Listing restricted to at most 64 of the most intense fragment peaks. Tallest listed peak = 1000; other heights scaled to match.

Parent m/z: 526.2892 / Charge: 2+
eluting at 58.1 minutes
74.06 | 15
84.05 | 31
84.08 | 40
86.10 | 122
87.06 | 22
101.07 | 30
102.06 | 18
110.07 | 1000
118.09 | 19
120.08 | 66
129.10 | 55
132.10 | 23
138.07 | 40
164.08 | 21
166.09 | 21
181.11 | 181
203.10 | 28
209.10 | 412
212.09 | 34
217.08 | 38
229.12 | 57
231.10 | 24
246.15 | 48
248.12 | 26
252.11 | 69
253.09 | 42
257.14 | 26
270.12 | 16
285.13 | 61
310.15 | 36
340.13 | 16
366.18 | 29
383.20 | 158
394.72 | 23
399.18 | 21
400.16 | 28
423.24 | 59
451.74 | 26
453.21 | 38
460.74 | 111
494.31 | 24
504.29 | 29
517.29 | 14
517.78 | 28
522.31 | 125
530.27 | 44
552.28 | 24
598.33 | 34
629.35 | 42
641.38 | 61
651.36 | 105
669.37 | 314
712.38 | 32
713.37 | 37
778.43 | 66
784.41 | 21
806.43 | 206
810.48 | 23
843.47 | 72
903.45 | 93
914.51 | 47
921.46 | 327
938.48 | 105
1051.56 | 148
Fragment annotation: 132.10 = y1 +L; 246.15 = y2 +N; 383.20 = y3 +H; 530.27 = y4 +F; 843.47 = y7 +TLV; 914.51 = y8 +A; 209.10 = b2 +HA; 310.15 = b3 +T; 423.24 = b4 +L; 522.31 = b5 +V; 669.37 = b6 +F; 806.43 = b7 +H; 460.74 = b8(2+) +N; 229.12 = y2-17; 366.18 = y3-17; 504.29 = b5-18; 651.36 = b6-18; 394.72 = b7-18(2+); 903.45 = b8-17; 451.74 = b8-18(2+); 181.11 = a2; 494.31 = a5; 641.38 = a6; 517.29 = precursor-18(2+); 1051.56 = precursor; 252.11 = internal HN; 257.14 = internal FH-28; 285.13 = internal FH; 399.18 = internal FHN; 74.06 = imm T; 86.10 = imm L/I; 87.06 = imm N; 110.07 = imm H; 120.08 = imm F
Rank 1: HATLVFHNL (99%)
Share of listed intensity explained: 75%
Backbone bonds with an ion: 8 of 8
Species: Homo sapiens
Measured neutral mass: 1050.564 Da
Residues whose order the peaks leave open: none

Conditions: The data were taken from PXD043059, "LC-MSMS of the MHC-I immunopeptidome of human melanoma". Taxonomy: Homo sapiens. Sample details: extract: MHC class I immunoprecipitated peptides. No digest: the peptides were measured without adding a protease. Note that the instrument was orbitrap.